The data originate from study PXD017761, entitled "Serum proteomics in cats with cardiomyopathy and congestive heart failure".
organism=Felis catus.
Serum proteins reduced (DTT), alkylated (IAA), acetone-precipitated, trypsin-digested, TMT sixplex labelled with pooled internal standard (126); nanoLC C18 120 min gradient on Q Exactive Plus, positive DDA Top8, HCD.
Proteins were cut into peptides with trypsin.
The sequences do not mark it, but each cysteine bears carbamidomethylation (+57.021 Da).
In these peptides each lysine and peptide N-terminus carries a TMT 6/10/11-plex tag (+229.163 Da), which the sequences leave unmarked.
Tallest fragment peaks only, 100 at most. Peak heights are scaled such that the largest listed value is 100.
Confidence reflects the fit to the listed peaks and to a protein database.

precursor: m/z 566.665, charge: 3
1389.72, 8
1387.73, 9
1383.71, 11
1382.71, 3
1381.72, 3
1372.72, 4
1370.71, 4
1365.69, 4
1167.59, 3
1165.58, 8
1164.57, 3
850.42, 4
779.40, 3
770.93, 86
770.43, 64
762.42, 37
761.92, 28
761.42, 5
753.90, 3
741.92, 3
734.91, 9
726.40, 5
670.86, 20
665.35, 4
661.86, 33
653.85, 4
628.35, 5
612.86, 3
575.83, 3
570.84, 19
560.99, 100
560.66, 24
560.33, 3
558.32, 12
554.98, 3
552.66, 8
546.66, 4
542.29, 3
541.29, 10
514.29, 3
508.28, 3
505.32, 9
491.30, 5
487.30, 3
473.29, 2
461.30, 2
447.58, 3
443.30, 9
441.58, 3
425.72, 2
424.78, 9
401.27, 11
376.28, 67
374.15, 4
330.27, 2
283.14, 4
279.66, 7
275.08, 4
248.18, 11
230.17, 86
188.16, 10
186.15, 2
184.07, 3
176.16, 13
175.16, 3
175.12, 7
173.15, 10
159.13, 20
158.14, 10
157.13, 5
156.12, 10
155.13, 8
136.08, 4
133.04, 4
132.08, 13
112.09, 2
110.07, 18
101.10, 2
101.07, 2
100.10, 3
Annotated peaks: 376.28 -> y(1), 491.30 -> y(2), 424.78 -> y(3)^2+, 570.84 -> y(5)^2+, 628.35 -> y(6)^2+, 443.30 -> b(2), 558.32 -> b(3), 279.66 -> b(3)^2+, 850.42 -> b(5), 425.72 -> b(5)^2+, 661.86 -> b(7)^2+, 541.29 -> b(3)-NH3, 560.66 -> precursor-H2O^3+, 560.99 -> precursor-NH3^3+, 112.09 -> imm(R-NH3), 136.08 -> imm(Y), 230.17 -> intact tag
Interpretation: GRDYEKDK (prob. 95%)
Modified residues: only the fixed ones; Calculated monoisotopic mass: 1696.9717 Da; Intensity explained: 41%; Measured neutral mass: 1696.973 Da